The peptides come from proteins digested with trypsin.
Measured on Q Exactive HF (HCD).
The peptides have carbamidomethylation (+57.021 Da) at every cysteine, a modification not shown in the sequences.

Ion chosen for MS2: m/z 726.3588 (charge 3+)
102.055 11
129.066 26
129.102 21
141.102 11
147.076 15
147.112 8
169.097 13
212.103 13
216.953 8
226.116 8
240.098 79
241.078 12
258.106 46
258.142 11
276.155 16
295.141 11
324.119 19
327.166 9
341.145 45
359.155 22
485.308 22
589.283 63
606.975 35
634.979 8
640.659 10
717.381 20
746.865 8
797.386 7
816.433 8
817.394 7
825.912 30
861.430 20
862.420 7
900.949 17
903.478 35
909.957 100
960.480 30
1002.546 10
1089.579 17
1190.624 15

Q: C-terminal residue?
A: Lysine, symbol K.

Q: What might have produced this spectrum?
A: EQTPAGTSNTTSVSVKPSEEK
Reliability: 99%
Other possibilities: nothing close

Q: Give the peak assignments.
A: 102.055 a1; 129.066 internal AG; 129.102 y1-H2O; 141.102 internal PA-CO; 147.112 y1; 169.097 internal PA; 226.116 internal PAG; 240.098 b2-H2O; 241.078 b2-NH3; 258.106 b2; 258.142 y2-H2O; 276.155 y2; 295.141 y5++; 327.166 internal QTP; 341.145 b3-H2O; 359.155 b3; 589.283 y5; 606.975 y18+++; 640.659 y19+++; 717.381 y6; 817.394 y16-NH3++; 825.912 y16++; 861.430 y17++; 900.949 y18-H2O++; 903.478 y8; 909.957 y18++; 960.480 y19++; 1002.546 y9; 1089.579 y10; 1190.624 y11